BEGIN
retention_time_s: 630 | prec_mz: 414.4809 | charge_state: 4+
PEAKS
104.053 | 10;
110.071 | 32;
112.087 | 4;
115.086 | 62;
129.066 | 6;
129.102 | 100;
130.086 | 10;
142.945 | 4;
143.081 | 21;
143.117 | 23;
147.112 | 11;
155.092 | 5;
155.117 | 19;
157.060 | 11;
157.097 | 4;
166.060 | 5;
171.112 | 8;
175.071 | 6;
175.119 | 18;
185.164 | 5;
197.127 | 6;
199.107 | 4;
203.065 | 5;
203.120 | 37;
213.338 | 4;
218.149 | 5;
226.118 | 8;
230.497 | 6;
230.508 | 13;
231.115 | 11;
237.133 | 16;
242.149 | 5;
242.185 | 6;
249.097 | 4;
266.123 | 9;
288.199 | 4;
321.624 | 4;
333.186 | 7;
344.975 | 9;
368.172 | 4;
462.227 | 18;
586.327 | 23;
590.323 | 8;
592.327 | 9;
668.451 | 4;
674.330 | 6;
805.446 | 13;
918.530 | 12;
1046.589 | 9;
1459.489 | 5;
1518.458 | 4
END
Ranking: {"AAVMVHQLSKKEASR": "firm, 99%"}
Mods: none
Calculated mass: 1653.8985 Da
Explained intensity: 36%
Cleavages seen: 10 of 14
Protein match: Catenin beta-1 (CTNNB1, P35222)
Observed mass: 1653.894 Da
Order taken from the database: M4-V5, S9-K10, A13-S14
Annotated peaks: 104.053 [imm M], 110.071 [imm H], 112.087 [imm R-NH3], 115.086 [a2], 143.081 [b2], 175.119 [y1], 242.149 [b3], 333.186 [y3], 368.172 [internal MVH], 462.227 [y4], 590.323 [y5], 592.327 [y10(2+)], 805.446 [y7], 918.530 [y8], 1046.589 [y9]

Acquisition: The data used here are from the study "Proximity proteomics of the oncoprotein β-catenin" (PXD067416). Sample species: Homo sapiens. Experimental condition: strain: HEK293T; material: cells, streptavidin pull-down of biotinylated proteins; treatment: biotin; dose: 500 µM biotin; time: 3 h biotin labelling; medium: DMEM with 10% fetal bovine serum. The sample was digested using trypsin. Setup: LTQ Orbitrap Velos, HCD.